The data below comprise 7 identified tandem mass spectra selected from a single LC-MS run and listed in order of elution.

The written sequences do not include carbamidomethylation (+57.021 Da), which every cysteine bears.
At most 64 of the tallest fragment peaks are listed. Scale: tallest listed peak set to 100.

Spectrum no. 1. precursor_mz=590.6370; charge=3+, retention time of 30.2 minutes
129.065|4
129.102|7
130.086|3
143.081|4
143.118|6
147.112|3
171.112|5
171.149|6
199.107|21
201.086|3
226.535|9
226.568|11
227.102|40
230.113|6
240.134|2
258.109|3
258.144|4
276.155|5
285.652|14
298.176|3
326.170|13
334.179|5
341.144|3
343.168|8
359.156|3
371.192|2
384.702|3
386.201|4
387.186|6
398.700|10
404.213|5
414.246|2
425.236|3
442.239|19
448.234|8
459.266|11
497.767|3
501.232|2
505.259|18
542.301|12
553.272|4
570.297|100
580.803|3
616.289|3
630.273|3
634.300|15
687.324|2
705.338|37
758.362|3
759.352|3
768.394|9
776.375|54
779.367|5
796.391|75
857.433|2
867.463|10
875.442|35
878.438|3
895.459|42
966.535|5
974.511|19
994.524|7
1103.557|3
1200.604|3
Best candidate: RGEVQPEVVAAETQEK, near certain, 99%
Precursor mass error: -3.6 ppm
Neutral mass: 1768.889 Da
Identified fragments:
129.065|4 [?]
129.102|7 [y1-H2O]
130.086|3 [y1-NH3]
143.081|4 [internal AA]
143.118|6 [internal VA-CO]
147.112|3 [y1]
171.112|5 [internal VA]
171.149|6 [?]
199.107|21 [internal PE-CO]
201.086|3 [internal AE]
226.535|9 [?]
226.568|11 [?]
227.102|40 [internal PE]
230.113|6 [internal TQ]
240.134|2 [?]
258.109|3 [internal QE]
258.144|4 [y2-H2O]
276.155|5 [y2]
285.652|14 [b5^2]
298.176|3 [?]
326.170|13 [internal PEV]
334.179|5 [b6^2]
341.144|3 [internal ETQ-H2O]
343.168|8 [b3]
359.156|3 [internal ETQ]
371.192|2 [internal VAAE]
384.702|3 [?]
386.201|4 [y3-H2O]
387.186|6 [y3-NH3]
398.700|10 [b7^2]
404.213|5 [y3]
414.246|2 [a4]
425.236|3 [internal PEVV]
442.239|19 [b4]
448.234|8 [b8^2]
459.266|11 [?]
497.767|3 [b9^2]
501.232|2 [?]
505.259|18 [y4]
542.301|12 [a5]
553.272|4 [b5-NH3]
570.297|100 [b5]
580.803|3 [?]
616.289|3 [y5-H2O]
630.273|3 [?]
634.300|15 [y5]
687.324|2 [y6-H2O]
705.338|37 [y6]
758.362|3 [y7-H2O]
759.352|3 [y7-NH3]
768.394|9 [a7]
776.375|54 [y7]
779.367|5 [b7-NH3]
796.391|75 [b7]
857.433|2 [y8-H2O]
867.463|10 [a8]
875.442|35 [y8]
878.438|3 [b8-NH3]
895.459|42 [b8]
966.535|5 [a9]
974.511|19 [y9]
994.524|7 [b9]
1103.557|3 [y10]
1200.604|3 [y11]

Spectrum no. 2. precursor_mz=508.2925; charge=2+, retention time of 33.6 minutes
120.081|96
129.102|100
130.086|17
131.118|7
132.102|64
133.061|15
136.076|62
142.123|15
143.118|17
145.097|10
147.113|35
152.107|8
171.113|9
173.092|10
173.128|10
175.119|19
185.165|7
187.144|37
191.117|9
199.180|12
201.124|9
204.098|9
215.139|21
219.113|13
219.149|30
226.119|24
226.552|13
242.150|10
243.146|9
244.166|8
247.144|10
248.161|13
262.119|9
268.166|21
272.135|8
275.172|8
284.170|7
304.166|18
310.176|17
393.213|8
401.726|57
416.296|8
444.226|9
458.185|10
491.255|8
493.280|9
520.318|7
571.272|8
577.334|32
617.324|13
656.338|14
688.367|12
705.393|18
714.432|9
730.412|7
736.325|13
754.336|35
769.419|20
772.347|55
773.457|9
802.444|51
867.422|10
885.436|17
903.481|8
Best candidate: LTAIEVNQK, very likely, 90%
Precursor mass error: -0.5 ppm
Neutral mass: 1014.570 Da
Identified fragments:
120.081|96 [?]
129.102|100 [y1-H2O]
130.086|17 [y1-NH3]
131.118|7 [?]
132.102|64 [?]
133.061|15 [?]
136.076|62 [?]
142.123|15 [?]
143.118|17 [?]
145.097|10 [?]
147.113|35 [y1]
152.107|8 [?]
171.113|9 [?]
173.092|10 [?]
173.128|10 [?]
175.119|19 [?]
185.165|7 [?]
187.144|37 [a2]
191.117|9 [?]
199.180|12 [?]
201.124|9 [?]
204.098|9 [?]
215.139|21 [b2]
219.113|13 [?]
219.149|30 [?]
226.119|24 [?]
226.552|13 [?]
242.150|10 [?]
243.146|9 [?]
244.166|8 [?]
247.144|10 [?]
248.161|13 [?]
262.119|9 [?]
268.166|21 [b3-H2O]
272.135|8 [?]
275.172|8 [y2]
284.170|7 [?]
304.166|18 [?]
310.176|17 [?]
393.213|8 [?]
401.726|57 [?]
416.296|8 [?]
444.226|9 [?]
458.185|10 [?]
491.255|8 [?]
493.280|9 [?]
520.318|7 [?]
571.272|8 [?]
577.334|32 [?]
617.324|13 [y5]
656.338|14 [?]
688.367|12 [?]
705.393|18 [?]
714.432|9 [?]
730.412|7 [y6]
736.325|13 [?]
754.336|35 [?]
769.419|20 [?]
772.347|55 [?]
773.457|9 [?]
802.444|51 [?]
867.422|10 [?]
885.436|17 [?]
903.481|8 [?]

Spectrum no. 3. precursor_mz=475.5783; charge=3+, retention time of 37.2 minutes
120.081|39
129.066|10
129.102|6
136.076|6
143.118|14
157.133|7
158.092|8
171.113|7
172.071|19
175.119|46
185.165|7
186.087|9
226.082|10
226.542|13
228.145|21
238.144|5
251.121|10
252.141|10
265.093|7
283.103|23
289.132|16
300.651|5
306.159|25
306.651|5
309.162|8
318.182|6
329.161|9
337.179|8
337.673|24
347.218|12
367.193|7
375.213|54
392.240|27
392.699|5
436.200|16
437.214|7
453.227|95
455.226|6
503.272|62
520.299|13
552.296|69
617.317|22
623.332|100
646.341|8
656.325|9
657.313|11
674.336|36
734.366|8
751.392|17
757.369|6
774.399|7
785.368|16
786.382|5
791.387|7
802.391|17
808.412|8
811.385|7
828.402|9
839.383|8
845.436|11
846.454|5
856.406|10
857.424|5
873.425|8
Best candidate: RAFQNGQAVFMR, near certain, 99%
Precursor mass error: -0.9 ppm
Neutral mass: 1423.713 Da
Identified fragments:
120.081|39 [immonium F]
129.066|10 [?]
129.102|6 [?]
136.076|6 [?]
143.118|14 [internal AV-CO]
157.133|7 [?]
158.092|8 [y1-NH3]
171.113|7 [internal AV]
172.071|19 [internal NG]
175.119|46 [y1]
185.165|7 [?]
186.087|9 [internal GQ]
226.082|10 [?]
226.542|13 [?]
228.145|21 [b2]
238.144|5 [?]
251.121|10 [?]
252.141|10 [b4^2]
265.093|7 [?]
283.103|23 [?]
289.132|16 [y2-NH3]
300.651|5 [b5-NH3^2]
306.159|25 [y2]
306.651|5 [?]
309.162|8 [b5^2]
318.182|6 [internal AVF]
329.161|9 [b6-NH3^2]
337.179|8 [?]
337.673|24 [b6^2]
347.218|12 [a3]
367.193|7 [?]
375.213|54 [b3]
392.240|27 [?]
392.699|5 [b7-H2O^2]
436.200|16 [y3-NH3]
437.214|7 [?]
453.227|95 [y3]
455.226|6 [?]
503.272|62 [b4]
520.299|13 [?]
552.296|69 [y4]
617.317|22 [b5]
623.332|100 [y5]
646.341|8 [a6]
656.325|9 [b6-H2O]
657.313|11 [b6-NH3]
674.336|36 [b6]
734.366|8 [y6-NH3]
751.392|17 [y6]
757.369|6 [?]
774.399|7 [a7]
785.368|16 [b7-NH3]
786.382|5 [?]
791.387|7 [y7-NH3]
802.391|17 [b7]
808.412|8 [y7]
811.385|7 [?]
828.402|9 [?]
839.383|8 [?]
845.436|11 [a8]
846.454|5 [?]
856.406|10 [b8-NH3]
857.424|5 [?]
873.425|8 [b8]

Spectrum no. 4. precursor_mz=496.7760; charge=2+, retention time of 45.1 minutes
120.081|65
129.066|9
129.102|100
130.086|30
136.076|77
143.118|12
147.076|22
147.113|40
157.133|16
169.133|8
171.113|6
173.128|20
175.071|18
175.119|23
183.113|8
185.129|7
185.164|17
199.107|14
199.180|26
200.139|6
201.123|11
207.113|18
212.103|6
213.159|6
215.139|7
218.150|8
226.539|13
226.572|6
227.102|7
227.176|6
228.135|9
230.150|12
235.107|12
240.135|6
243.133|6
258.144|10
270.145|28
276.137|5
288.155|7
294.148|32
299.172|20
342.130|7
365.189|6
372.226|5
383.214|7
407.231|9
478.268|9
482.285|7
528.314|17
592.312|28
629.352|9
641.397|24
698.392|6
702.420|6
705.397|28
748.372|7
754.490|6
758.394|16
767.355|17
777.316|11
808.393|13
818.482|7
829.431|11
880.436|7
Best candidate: SSIINAIM[Oxidation]K, near certain, 99%
Precursor mass error: +0.2 ppm
Neutral mass: 991.537 Da
Identified fragments:
120.081|65 [?]
129.066|9 [?]
129.102|100 [y1-H2O]
130.086|30 [y1-NH3]
136.076|77 [?]
143.118|12 [?]
147.076|22 [a2]
147.113|40 [y1]
157.133|16 [?]
169.133|8 [?]
171.113|6 [?]
173.128|20 [?]
175.071|18 [b2]
175.119|23 [?]
183.113|8 [?]
185.129|7 [?]
185.164|17 [?]
199.107|14 [?]
199.180|26 [?]
200.139|6 [?]
201.123|11 [?]
207.113|18 [?]
212.103|6 [?]
213.159|6 [?]
215.139|7 [?]
218.150|8 [?]
226.539|13 [?]
226.572|6 [?]
227.102|7 [?]
227.176|6 [?]
228.135|9 [?]
230.150|12 [y2-CH4SO]
235.107|12 [?]
240.135|6 [?]
243.133|6 [?]
258.144|10 [?]
270.145|28 [b3-H2O]
276.137|5 [y2-H2O]
288.155|7 [b3]
294.148|32 [y2]
299.172|20 [internal INA]
342.130|7 [?]
365.189|6 [?]
372.226|5 [?]
383.214|7 [?]
407.231|9 [y3]
478.268|9 [y4]
482.285|7 [?]
528.314|17 [y5-CH4SO]
592.312|28 [y5]
629.352|9 [?]
641.397|24 [y6-CH4SO]
698.392|6 [?]
702.420|6 [?]
705.397|28 [y6]
748.372|7 [?]
754.490|6 [?]
758.394|16 [?]
767.355|17 [?]
777.316|11 [?]
808.393|13 [?]
818.482|7 [y7]
829.431|11 [?]
880.436|7 [?]

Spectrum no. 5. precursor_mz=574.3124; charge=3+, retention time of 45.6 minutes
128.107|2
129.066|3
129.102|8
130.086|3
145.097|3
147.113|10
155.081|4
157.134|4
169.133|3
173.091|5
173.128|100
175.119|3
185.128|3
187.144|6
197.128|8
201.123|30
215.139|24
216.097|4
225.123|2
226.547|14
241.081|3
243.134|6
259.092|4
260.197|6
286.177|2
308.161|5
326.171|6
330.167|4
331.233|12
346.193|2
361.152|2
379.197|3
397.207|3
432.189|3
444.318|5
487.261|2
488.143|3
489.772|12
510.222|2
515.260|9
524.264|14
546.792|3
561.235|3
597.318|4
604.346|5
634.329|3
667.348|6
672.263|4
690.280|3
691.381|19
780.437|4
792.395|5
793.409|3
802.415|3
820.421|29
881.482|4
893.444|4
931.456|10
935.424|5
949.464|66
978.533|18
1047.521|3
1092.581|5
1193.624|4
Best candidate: EITAITNPTINSYKR, near certain, 99%
Precursor mass error: -0.1 ppm
Neutral mass: 1719.915 Da
Identified fragments:
128.107|2 [?]
129.066|3 [?]
129.102|8 [?]
130.086|3 [?]
145.097|3 [?]
147.113|10 [?]
155.081|4 [?]
157.134|4 [?]
169.133|3 [?]
173.091|5 [?]
173.128|100 [?]
175.119|3 [y1]
185.128|3 [?]
187.144|6 [?]
197.128|8 [?]
201.123|30 [?]
215.139|24 [a2]
216.097|4 [?]
225.123|2 [b2-H2O]
226.547|14 [?]
241.081|3 [?]
243.134|6 [b2]
259.092|4 [?]
260.197|6 [?]
286.177|2 [?]
308.161|5 [?]
326.171|6 [b3-H2O]
330.167|4 [?]
331.233|12 [?]
346.193|2 [?]
361.152|2 [?]
379.197|3 [?]
397.207|3 [b4-H2O]
432.189|3 [?]
444.318|5 [?]
487.261|2 [?]
488.143|3 [?]
489.772|12 [y8^2]
510.222|2 [?]
515.260|9 [?]
524.264|14 [?]
546.792|3 [y9^2]
561.235|3 [?]
597.318|4 [y10^2]
604.346|5 [?]
634.329|3 [?]
667.348|6 [y5]
672.263|4 [?]
690.280|3 [?]
691.381|19 [?]
780.437|4 [y6]
792.395|5 [?]
793.409|3 [?]
802.415|3 [?]
820.421|29 [?]
881.482|4 [y7]
893.444|4 [?]
931.456|10 [?]
935.424|5 [?]
949.464|66 [?]
978.533|18 [y8]
1047.521|3 [?]
1092.581|5 [y9]
1193.624|4 [y10]
Probable second peptide in the scan: SLEESCIALK/2 at m/z 575.29, with y1 at 147.113, b2 at 201.123, y2 at 260.197, b3 at 330.167, y3 at 331.233, y4 at 444.318, y5 at 604.346, y6 at 691.381, y7 at 820.421, y8 at 949.464

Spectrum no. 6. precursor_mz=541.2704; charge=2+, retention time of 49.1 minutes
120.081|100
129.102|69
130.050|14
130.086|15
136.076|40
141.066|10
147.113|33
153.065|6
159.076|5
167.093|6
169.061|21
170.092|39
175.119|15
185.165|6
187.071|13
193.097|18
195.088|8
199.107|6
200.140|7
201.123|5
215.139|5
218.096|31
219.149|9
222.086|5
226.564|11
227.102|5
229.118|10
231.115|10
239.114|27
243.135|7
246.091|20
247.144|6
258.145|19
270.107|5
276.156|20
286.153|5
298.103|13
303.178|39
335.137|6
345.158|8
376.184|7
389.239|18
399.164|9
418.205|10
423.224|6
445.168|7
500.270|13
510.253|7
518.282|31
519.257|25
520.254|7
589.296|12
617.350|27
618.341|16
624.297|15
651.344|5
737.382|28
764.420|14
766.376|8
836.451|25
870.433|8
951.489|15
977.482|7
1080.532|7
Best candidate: NMVINSFEK, near certain, 99%
Precursor mass error: -1.0 ppm
Neutral mass: 1080.526 Da
Identified fragments:
120.081|100 [immonium F]
129.102|69 [y1-H2O]
130.050|14 [?]
130.086|15 [y1-NH3]
136.076|40 [?]
141.066|10 [?]
147.113|33 [y1]
153.065|6 [?]
159.076|5 [?]
167.093|6 [?]
169.061|21 [?]
170.092|39 [?]
175.119|15 [?]
185.165|6 [?]
187.071|13 [?]
193.097|18 [?]
195.088|8 [?]
199.107|6 [?]
200.140|7 [?]
201.123|5 [?]
215.139|5 [?]
218.096|31 [a2]
219.149|9 [?]
222.086|5 [?]
226.564|11 [?]
227.102|5 [?]
229.118|10 [?]
231.115|10 [?]
239.114|27 [?]
243.135|7 [?]
246.091|20 [b2]
247.144|6 [?]
258.145|19 [y2-H2O]
270.107|5 [?]
276.156|20 [y2]
286.153|5 [?]
298.103|13 [?]
303.178|39 [?]
335.137|6 [?]
345.158|8 [b3]
376.184|7 [?]
389.239|18 [?]
399.164|9 [?]
418.205|10 [?]
423.224|6 [y3]
445.168|7 [?]
500.270|13 [?]
510.253|7 [y4]
518.282|31 [?]
519.257|25 [?]
520.254|7 [?]
589.296|12 [?]
617.350|27 [?]
618.341|16 [?]
624.297|15 [y5]
651.344|5 [?]
737.382|28 [y6]
764.420|14 [?]
766.376|8 [?]
836.451|25 [y7]
870.433|8 [?]
951.489|15 [?]
977.482|7 [?]
1080.532|7 [?]
Probable second peptide in the scan: EGEFVELEK/2 at m/z 540.27, with b2 at 187.071, y3 at 389.239, y4 at 518.282, y5 at 617.350, y6 at 764.420

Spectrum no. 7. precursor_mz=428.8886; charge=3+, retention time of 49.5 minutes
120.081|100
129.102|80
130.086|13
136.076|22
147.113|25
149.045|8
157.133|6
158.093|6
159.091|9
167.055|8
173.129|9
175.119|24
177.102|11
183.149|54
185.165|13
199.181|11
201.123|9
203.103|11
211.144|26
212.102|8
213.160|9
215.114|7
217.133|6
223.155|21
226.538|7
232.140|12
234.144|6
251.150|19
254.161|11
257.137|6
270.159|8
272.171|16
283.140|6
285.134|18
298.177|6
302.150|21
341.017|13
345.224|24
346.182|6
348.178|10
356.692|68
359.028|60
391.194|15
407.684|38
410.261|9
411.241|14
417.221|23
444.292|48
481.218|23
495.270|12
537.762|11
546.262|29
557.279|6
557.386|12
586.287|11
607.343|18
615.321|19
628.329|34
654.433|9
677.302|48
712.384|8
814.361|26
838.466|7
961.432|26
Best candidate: IPIFHMEAGNR, near certain, 98%
Precursor mass error: -0.4 ppm
Neutral mass: 1283.644 Da
Identified fragments:
120.081|100 [immonium F]
129.102|80 [?]
130.086|13 [?]
136.076|22 [?]
147.113|25 [?]
149.045|8 [?]
157.133|6 [?]
158.093|6 [y1-NH3]
159.091|9 [?]
167.055|8 [?]
173.129|9 [?]
175.119|24 [y1]
177.102|11 [?]
183.149|54 [a2]
185.165|13 [?]
199.181|11 [?]
201.123|9 [?]
203.103|11 [?]
211.144|26 [b2]
212.102|8 [?]
213.160|9 [?]
215.114|7 [?]
217.133|6 [?]
223.155|21 [?]
226.538|7 [?]
232.140|12 [?]
234.144|6 [?]
251.150|19 [?]
254.161|11 [?]
257.137|6 [?]
270.159|8 [?]
272.171|16 [?]
283.140|6 [?]
285.134|18 [?]
298.177|6 [?]
302.150|21 [?]
341.017|13 [?]
345.224|24 [?]
346.182|6 [y3]
348.178|10 [?]
356.692|68 [?]
359.028|60 [?]
391.194|15 [y10^3]
407.684|38 [y7^2]
410.261|9 [?]
411.241|14 [?]
417.221|23 [y4]
444.292|48 [?]
481.218|23 [y8^2]
495.270|12 [internal PIFH]
537.762|11 [y9^2]
546.262|29 [y5]
557.279|6 [?]
557.386|12 [?]
586.287|11 [y10^2]
607.343|18 [?]
615.321|19 [?]
628.329|34 [?]
654.433|9 [?]
677.302|48 [y6]
712.384|8 [?]
814.361|26 [y7]
838.466|7 [?]
961.432|26 [y8]
Probable second peptide in the scan: KGELEAPIVIGR/3 at m/z 427.92, with y2 at 232.140, y3 at 345.224, y4 at 444.292, b6 at 628.329, y6 at 654.433, b8 at 838.466

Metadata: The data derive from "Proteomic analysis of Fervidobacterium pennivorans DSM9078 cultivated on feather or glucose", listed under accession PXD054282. Sample: Fervidobacterium pennivorans DSM 9078. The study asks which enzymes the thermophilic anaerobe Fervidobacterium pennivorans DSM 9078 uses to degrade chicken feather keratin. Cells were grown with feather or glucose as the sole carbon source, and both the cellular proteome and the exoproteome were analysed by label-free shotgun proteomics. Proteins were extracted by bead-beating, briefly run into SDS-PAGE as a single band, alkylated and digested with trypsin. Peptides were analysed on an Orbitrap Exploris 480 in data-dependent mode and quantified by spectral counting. Recorded for this sample: strain: DSM 9078; genome: CP003260. The sample was digested using trypsin. Instrument used: Orbitrap Exploris 480.